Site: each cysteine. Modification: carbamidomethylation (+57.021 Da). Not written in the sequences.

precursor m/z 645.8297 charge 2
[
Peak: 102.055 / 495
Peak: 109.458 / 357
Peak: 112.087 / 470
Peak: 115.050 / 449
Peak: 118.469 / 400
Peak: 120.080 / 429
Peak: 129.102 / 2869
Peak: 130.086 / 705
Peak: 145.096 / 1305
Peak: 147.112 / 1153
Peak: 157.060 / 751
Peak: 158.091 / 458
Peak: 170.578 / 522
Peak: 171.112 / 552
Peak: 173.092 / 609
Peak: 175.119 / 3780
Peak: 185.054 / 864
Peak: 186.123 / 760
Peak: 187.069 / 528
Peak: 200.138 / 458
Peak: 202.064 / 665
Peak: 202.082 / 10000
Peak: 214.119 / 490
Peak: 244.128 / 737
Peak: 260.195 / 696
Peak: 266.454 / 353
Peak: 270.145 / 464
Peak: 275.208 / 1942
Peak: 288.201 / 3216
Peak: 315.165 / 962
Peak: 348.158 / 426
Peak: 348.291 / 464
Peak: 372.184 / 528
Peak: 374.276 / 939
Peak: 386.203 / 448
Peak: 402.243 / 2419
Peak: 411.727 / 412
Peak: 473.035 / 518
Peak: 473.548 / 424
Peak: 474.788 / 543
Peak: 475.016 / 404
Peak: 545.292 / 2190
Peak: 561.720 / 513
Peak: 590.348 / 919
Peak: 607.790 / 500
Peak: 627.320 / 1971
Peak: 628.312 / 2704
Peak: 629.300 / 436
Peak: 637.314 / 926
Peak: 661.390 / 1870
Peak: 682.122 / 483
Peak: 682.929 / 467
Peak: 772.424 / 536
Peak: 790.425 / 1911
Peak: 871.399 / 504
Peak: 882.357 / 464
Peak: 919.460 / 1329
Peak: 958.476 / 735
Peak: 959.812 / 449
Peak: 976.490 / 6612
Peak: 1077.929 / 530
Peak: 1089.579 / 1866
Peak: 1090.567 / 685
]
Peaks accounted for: 102.055 E immonium; 129.102 y1-H2O; 130.086 y1-NH3; 145.096 internal-AT-CO; 147.112 y1; 171.112 internal-LG; 173.092 internal-AT; 185.054 b2-NH3; 187.069 internal-GE; 202.082 b2; 275.208 y2; 315.165 b3; 372.184 b4; 374.276 y3; 545.292 y10^2; 590.348 y5; 637.314 parent-NH3^2; 661.390 y6; 772.424 y7-H2O; 790.425 y7; 919.460 y8; 958.476 y9-H2O; 976.490 y9; 1089.579 y10
Top candidate: SNLGEEATDVKK
Confidence: almost certain, 99%
Mass error: -1.1 ppm; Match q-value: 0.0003; Protein: BCNT-C domain-containing protein (AXG93_230s1040, A0A176WNE8); Residues: 6-17

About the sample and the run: Derived from Marchantia polymorpha. Sample details: run type: fraction series; material: thallus with rhizoids; pooled conditions: Tak-1, Tak-2, Mpfer-1, Mpmri-1; extract: strong cation exchange fractionation; fraction: SCX fraction 5. Enzymatic digestion was performed using trypsin. Acquired on Q Exactive Plus with HCD.